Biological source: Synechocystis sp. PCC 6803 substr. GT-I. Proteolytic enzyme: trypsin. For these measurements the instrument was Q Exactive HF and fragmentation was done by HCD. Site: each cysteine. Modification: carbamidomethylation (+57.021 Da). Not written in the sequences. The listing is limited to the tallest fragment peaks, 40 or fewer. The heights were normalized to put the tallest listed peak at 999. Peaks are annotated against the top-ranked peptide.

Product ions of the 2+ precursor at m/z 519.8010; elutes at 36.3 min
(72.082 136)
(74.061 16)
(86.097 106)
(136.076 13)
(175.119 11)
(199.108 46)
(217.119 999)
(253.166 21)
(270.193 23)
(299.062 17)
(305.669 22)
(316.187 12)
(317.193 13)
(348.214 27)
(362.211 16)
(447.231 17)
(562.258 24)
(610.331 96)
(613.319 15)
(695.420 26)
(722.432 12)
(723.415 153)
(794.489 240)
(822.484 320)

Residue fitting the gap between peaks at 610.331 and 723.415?
A residue mass of 113.084, that of leucine or isoleucine (L/I), matches the observed gap of 113.084.

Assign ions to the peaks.
imm. V 72.082
imm. T 74.061
imm. L/I 86.097
y2-H2O 199.108
y2 217.119
b2-NH3 253.166
b2 270.193
b5^2 305.669
y3 316.187
b6^2 362.211
b5 610.331
a6 695.420
b6 723.415
a7 794.489
b7 822.484

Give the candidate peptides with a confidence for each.
1) LRPNELVPT: confident, 99%

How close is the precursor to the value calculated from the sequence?
Since the calculated m/z is 519.8007, the error works out to +0.5 ppm.

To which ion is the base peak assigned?
It is y2 at m/z 217.119: the last 2 residues (PT), charge 1+.